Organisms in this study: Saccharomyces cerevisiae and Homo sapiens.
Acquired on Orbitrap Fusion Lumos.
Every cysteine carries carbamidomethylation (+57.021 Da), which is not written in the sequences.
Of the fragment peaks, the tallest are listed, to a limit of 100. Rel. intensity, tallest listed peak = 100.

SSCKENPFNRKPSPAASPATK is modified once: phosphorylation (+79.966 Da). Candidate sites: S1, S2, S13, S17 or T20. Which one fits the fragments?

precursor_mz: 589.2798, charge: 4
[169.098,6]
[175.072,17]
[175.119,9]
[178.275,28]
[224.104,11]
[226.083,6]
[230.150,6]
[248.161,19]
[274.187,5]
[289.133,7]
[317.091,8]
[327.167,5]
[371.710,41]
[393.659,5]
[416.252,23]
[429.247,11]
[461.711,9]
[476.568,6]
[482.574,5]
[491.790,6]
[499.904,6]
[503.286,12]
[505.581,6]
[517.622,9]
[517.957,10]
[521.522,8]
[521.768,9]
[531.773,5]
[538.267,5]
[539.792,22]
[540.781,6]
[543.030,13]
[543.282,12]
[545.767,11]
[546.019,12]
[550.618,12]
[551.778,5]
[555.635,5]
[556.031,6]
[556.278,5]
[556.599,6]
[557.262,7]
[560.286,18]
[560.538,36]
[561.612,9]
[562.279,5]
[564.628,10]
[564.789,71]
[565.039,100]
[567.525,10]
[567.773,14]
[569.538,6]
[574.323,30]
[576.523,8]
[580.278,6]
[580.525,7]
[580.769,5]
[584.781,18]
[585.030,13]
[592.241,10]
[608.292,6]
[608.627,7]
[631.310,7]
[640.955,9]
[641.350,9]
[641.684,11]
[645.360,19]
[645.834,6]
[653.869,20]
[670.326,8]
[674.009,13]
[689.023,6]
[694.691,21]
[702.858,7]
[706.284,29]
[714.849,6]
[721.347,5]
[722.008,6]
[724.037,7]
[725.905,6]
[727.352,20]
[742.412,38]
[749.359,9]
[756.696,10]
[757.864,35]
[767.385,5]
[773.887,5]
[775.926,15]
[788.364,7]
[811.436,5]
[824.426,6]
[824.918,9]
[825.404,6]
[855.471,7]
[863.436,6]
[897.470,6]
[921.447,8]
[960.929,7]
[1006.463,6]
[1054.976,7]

y8^2 at 371.710, y6 at 574.323 and y8 at 742.412 can be matched with the modification on S13, but not with it on S17. Placement on S13 fits y8^2 at 371.710, y6 at 574.323 and y8 at 742.412; placement on T20 does not. b2 at 175.072, y18^3 at 674.009 and y19^3 at 727.352 can be matched with the modification on S13, but not with it on S2. Site = S13; peptide = SSCKENPFNRKPS[Phospho]PAASPATK.

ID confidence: firm, 99%
Ion assignments:
ion	m/z
int. PA	169.098
b2	175.072
y2-18	230.150
y2	248.161
int. CK	289.133
b3-18	317.091
int. PAAS	327.167
y8^2	371.710
b7-17^2	393.659
y4	416.252
b12^3	482.574
y5	503.286
y19^4	545.767
y19^4+i	546.019
parent-98^4	564.789
parent-98^4+i	565.039
y20^4	567.525
y20^4+i	567.773
y6	574.323
parent-18^4	584.781
parent-17^4	585.030
b5	592.241
y17^3	631.310
y7	645.360
y12^2	645.834
y13-98^2	653.869
y18^3	674.009
y13^2	702.858
b6	706.284
b12-17^2	714.849
y19^3	727.352
y8	742.412
b13-98^2	757.864
y14-18^2	767.385
y15-98^2	775.926
y9-98	811.436
y15^2	824.918
y17-98^2	897.470
b17-18^2	960.929
y10	1006.463